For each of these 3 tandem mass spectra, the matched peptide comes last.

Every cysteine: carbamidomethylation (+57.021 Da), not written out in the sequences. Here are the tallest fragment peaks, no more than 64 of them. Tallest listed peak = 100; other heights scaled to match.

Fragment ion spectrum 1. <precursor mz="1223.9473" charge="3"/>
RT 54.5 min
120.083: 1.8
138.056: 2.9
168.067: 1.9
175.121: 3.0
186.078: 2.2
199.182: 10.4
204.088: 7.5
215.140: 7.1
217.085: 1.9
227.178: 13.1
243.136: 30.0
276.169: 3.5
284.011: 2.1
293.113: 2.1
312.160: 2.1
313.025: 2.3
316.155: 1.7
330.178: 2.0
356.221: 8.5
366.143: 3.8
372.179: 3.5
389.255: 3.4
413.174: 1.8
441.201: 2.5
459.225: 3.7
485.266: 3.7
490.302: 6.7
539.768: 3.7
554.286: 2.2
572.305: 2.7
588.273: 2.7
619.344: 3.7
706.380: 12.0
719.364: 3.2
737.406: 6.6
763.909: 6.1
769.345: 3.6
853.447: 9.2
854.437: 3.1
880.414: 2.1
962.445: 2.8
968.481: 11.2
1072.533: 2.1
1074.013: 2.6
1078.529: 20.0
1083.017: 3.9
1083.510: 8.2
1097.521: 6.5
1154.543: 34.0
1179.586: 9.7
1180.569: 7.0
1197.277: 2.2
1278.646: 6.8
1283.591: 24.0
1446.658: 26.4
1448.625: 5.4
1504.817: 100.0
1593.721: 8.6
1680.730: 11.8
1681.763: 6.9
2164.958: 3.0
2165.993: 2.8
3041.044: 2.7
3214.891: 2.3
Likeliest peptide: [Carbamyl]-KAKRALSSQHQARIEIESFYEGEDFSETLTR (very likely)
Chemical formula: C158H249N47O54 | Source protein: Endoplasmic reticulum chaperone BiP (HSPA5, P11021) | Species: Homo sapiens
Fragment ions: 175.121 [y1]; 276.169 [y2]; 389.255 [y3]; 490.302 [y4]; 619.344 [y5]; 706.380 [y6]; 853.447 [y7]; 968.481 [y8]; 1097.521 [y9]; 1154.543 [y10]; 1283.591 [y11]; 1446.658 [y12]; 1593.721 [y13]; 1083.017 [y18++]; 1074.013 [y18-H2O++]; 1278.646 [b22-NH3++]; 356.221 [internal IEI]; 372.179 [internal EIE]; 485.266 [internal IEIE]; 120.083 [imm(F)]; 1083.510 [y18++ 13C]

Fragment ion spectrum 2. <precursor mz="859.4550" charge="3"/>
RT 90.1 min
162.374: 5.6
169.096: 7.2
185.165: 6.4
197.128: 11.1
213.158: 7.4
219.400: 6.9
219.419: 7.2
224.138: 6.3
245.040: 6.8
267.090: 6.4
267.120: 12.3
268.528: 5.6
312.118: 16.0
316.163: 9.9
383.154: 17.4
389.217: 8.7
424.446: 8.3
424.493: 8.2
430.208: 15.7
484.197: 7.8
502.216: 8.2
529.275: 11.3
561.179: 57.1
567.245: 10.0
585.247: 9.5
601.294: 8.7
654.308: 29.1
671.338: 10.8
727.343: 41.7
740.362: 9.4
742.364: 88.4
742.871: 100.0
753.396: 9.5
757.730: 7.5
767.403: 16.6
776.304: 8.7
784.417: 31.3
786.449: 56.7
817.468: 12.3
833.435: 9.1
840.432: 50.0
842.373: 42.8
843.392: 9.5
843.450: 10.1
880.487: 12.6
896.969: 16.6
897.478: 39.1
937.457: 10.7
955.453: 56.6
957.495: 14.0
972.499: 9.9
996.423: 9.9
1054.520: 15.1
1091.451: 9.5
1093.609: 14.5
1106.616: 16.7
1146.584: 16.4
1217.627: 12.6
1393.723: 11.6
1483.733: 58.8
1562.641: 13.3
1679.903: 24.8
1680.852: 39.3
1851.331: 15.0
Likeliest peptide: LAGNSDLILPVPAFNVIN[Deamidated]GGSHAGNK (very likely)
Chemical formula: C114H182N32O36 | Source protein: Gamma-enolase (ENO2, P09104) | Species: Homo sapiens
Fragment ions: 389.217 [y4]; 727.343 [y8]; 842.373 [y9]; 955.453 [y10]; 1054.520 [y11]; 1483.733 [y15]; 742.364 [y15++]; 840.432 [y17++]; 896.969 [y18++]; 671.338 [b7]; 784.417 [b8]; 1093.609 [b11]; 937.457 [y10-H2O]; 224.138 [b3-H2O]; 654.308 [b7-NH3]; 767.403 [b8-NH3]; 880.487 [b9-NH3]; 169.096 [internal PA]; 185.165 [internal VI-CO]; 197.128 [internal PV]; 213.158 [internal VI]; 316.163 [internal PAF]; 430.208 [internal PAFN]; 529.275 [internal PAFNV]; 742.871 [y15++ 13C]

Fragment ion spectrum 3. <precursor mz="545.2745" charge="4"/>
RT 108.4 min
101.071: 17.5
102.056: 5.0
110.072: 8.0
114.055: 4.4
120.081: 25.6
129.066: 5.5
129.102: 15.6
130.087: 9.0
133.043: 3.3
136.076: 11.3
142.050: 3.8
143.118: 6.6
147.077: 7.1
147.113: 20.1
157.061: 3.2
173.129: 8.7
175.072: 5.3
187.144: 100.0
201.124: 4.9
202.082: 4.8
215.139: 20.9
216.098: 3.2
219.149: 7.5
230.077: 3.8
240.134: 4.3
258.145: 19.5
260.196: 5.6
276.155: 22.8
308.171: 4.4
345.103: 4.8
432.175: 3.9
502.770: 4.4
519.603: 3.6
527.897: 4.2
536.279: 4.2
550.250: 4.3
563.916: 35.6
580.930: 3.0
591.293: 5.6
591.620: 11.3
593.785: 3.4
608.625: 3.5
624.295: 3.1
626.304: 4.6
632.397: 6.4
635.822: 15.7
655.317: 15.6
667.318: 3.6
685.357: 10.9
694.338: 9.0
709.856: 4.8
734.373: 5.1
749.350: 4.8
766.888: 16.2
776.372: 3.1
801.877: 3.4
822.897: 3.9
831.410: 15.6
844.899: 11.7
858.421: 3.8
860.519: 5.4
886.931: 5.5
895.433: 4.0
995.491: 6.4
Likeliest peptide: TLSSQEYVHELRSGISDEK (near certain)
Chemical formula: C92H148N26O35 | Source protein: Protein diaphanous homolog 2 (DIAPH2, O60879) | Species: Homo sapiens
Fragment ions: 147.113 [y1]; 276.155 [y2]; 591.293 [y5]; 502.770 [y9++]; 635.822 [y11++]; 685.357 [y12++]; 766.888 [y13++]; 831.410 [y14++]; 895.433 [y15++]; 626.304 [y16+++]; 655.317 [y17+++]; 215.139 [b2]; 129.102 [y1-H2O]; 130.087 [y1-NH3]; 258.145 [y2-H2O]; 822.897 [y14-NH3++]; 886.931 [y15-NH3++]; 187.144 [a2]; 147.077 [internal SS-CO]; 157.061 [internal SS-H2O]; 173.129 [internal LS-CO]; 175.072 [internal SS]; 201.124 [internal LS]; 216.098 [internal SQ]; 432.175 [internal SSQE]; 101.071 [imm(Q)]; 102.056 [imm(E)]; 110.072 [imm(H)]; 136.076 [imm(Y)]

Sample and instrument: Sample organism: Homo sapiens. Fragmentation = HCD.